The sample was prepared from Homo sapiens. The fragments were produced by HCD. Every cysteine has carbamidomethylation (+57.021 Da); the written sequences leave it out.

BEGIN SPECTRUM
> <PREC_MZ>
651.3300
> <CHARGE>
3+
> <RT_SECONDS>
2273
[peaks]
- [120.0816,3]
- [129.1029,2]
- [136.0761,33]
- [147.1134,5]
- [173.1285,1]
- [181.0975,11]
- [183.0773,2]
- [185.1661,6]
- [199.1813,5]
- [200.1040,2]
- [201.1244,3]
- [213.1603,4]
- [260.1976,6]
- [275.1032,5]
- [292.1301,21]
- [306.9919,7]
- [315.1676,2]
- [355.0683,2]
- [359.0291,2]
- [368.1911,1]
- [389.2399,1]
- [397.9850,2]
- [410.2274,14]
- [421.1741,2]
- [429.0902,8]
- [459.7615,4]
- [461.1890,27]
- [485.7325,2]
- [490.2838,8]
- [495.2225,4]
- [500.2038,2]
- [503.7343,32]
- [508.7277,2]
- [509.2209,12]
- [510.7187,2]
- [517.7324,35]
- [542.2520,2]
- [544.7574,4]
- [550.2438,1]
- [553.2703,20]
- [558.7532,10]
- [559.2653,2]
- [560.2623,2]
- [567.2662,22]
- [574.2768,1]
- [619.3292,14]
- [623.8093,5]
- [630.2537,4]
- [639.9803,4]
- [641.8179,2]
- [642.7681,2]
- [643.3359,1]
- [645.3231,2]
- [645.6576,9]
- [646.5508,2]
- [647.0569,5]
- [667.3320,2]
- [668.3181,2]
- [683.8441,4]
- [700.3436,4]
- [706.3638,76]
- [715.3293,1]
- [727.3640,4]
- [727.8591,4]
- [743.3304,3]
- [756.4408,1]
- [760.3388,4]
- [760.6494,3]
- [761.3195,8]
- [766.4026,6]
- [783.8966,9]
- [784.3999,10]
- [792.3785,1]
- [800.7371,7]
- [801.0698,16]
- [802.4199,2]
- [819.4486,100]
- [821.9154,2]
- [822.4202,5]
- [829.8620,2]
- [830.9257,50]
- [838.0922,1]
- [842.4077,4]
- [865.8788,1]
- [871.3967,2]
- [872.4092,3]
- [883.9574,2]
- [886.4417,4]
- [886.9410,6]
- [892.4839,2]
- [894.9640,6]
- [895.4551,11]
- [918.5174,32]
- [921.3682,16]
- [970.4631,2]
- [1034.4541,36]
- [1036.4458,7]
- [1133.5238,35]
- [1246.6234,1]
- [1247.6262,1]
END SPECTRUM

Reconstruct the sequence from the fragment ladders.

The 3+ precursor ion, m/z 651.3300, has neutral mass 1950.968 Da.

Take water plus a proton (19.018) as the start and read the y series from the C-terminus:
y1 147.1134: +128.0956 = K
y2 260.1976: +113.0842 = L/I
y3 389.2399: +129.0423 = E
y4 490.2838: +101.0439 = T
y5 619.3292: +129.0454 = E
y6 706.3638: +87.0346 = S
y7 819.4486: +113.0848 = L/I
y8 918.5174: +99.0688 = V
Between the last y ion and the whole peptide (MH+): 1033.46 = an unassigned stretch

The b series goes from the N-terminus, and its starting value is a proton (1.007):
b2 292.1301: +291.1228 = possibly Q + Y
b3 421.1741: +129.0440 = E
b? 921.3682: +500.1941 = an unassigned stretch
b? 1034.4541: +113.0859 = L/I
b? 1133.5238: +99.0697 = V

Together the steps give (291.1228 Da)E(500.1941 Da)LVLSETELK, with each open stretch written as its mass. Any L could be I.

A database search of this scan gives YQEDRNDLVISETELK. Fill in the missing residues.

- YQ: calculated 291.122, observed 291.1228
- DRND: calculated 500.198, observed 500.1941
Whole peptide: calculated 1950.953 Da, measured 1950.968.

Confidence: 99%
Matched peaks:
ion	m/z
y1-H2O	129.10
imm Y	136.08
y1	147.11
internal IS-CO	173.13
internal LV-CO	185.17
internal IS	201.12
internal LV	213.16
y2	260.20
b2-NH3	275.10
b2	292.13
y3	389.24
y7++	410.23
b3	421.17
y8++	459.76
b7++	461.19
y4	490.28
b8-H2O++	508.73
b8-NH3++	509.22
b8++	517.73
b9-NH3++	558.75
b9++	567.27
y5	619.33
b10++	623.81
precursor-H2O+++	645.32
precursor-NH3+++	645.66
y6	706.36
y13++	766.40
y7-NH3	802.42
y7	819.45
y14-H2O++	821.92
y14-NH3++	822.42
y14++	830.93
y15-NH3++	886.44
y15-NH3++ 13C	886.94
y8	918.52
b7	921.37
b8	1034.45
b9	1133.52